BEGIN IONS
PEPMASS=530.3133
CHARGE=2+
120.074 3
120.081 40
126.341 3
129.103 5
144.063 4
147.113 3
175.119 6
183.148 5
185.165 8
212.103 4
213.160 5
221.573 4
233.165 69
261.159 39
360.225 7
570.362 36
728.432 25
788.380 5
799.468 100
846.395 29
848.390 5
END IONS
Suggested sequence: FLAGTPIVNK
Reliability: near certain
PTMs: none | Chemical formula: C50H82N12O13 | Monoisotopic mass: 1058.6124 Da | Error: -0.4 ppm | Share of listed intensity explained: 84% | Bonds covered: 6 of 9 | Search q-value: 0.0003 | Protein: Uncharacterized protein LOC113495595 isoform X1 (LOC113495595, A0A7E5VPD6) | Residues: 143-152 | Neutral mass: 1058.612 Da
Matched peaks:
Imm-F	120.081
y1-H2O	129.103
y1	147.113
int IV-CO	185.165
int IV	213.160
a2	233.165
b2	261.159
y3	360.225
y5	570.362
y7	728.432
b8	799.468

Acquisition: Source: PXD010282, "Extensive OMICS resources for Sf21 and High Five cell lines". Species in the dataset: Spodoptera frugiperda and Trichoplusia ni. The sample: strain: High Five; material: cells; extract: tryptic peptides, high pH reversed-phase prefractionated; method: MaxQuant Andromeda peak list, HCD FTMS. The sample was digested using trypsin. Where isotope peaks gave a fragment's charge, it was converted to its singly charged m/z.